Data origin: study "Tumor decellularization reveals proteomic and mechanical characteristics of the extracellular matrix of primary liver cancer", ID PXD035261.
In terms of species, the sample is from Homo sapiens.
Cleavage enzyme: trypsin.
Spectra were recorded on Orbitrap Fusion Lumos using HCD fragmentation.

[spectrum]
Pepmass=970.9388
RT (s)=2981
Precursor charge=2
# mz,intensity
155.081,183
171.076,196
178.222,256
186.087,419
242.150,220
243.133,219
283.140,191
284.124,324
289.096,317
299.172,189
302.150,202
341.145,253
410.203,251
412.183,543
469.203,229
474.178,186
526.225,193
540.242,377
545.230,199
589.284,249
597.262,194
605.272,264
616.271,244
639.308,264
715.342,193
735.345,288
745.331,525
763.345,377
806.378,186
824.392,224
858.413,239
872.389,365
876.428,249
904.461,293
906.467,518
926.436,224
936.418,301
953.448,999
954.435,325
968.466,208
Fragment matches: 745.33 -> b7-H2O | 763.35 -> b7 | 735.35 -> a7 | 605.27 -> y5 | 876.43 -> b8 | 858.41 -> b8-H2O | 242.15 -> y2-H2O | 243.13 -> y2-NH3 | 299.17 -> y3-H2O
Suggested sequence: TGPC[Carbamidomethyl]FTVISNQMC[Carbamidomethyl]QGQL
Estimated confidence: possible
Precursor neutral mass: 1939.863 Da